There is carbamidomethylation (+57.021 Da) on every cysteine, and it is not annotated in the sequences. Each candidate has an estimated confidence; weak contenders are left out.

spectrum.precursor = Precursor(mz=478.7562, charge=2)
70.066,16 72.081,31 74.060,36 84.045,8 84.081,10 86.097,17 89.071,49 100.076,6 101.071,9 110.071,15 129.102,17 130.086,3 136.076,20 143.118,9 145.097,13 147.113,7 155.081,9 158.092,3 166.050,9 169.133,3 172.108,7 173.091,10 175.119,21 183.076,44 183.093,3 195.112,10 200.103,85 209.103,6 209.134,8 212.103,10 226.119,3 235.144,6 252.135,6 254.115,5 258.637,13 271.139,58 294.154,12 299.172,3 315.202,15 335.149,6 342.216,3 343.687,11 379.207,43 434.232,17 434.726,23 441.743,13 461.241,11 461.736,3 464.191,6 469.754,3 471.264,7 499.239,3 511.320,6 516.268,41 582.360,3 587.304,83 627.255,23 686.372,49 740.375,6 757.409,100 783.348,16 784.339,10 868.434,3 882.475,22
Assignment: AQAVAHGFR
Estimated probability: 99%
Modifications: none | Chemical formula: C42H65N15O11 | Calculated mass: 955.4988 Da | Precursor error: -1.0 ppm | Bond coverage: 6 of 8 | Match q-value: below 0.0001 | Source protein: Two-component system response regulator (RAM_03910, A0A9R0NRF7) | Position in protein: 185-193 | Taxon: Amycolatopsis mediterranei
Fragment matches:
72.08 imm V
84.05 imm Q-17
101.07 imm Q
110.07 imm H
158.09 y1-17
172.11 a2
175.12 y1
183.08 b2-17
200.10 b2
209.10 AH internal
254.12 b3-17
258.64 y4^2
271.14 b3
294.15 y5^2
299.17 QAV internal
343.69 y6^2
379.21 y3
434.73 y8-17^2
469.75 precursor-18^2
499.24 y4-17
516.27 y4
587.30 y5
686.37 y6
757.41 y7
868.43 y8-17

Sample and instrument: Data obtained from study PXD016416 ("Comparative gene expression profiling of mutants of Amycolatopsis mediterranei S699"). Sample species: Amycolatopsis mediterranei S699. The sample: material: cells. enzyme=trypsin. MS instrument: Q Exactive.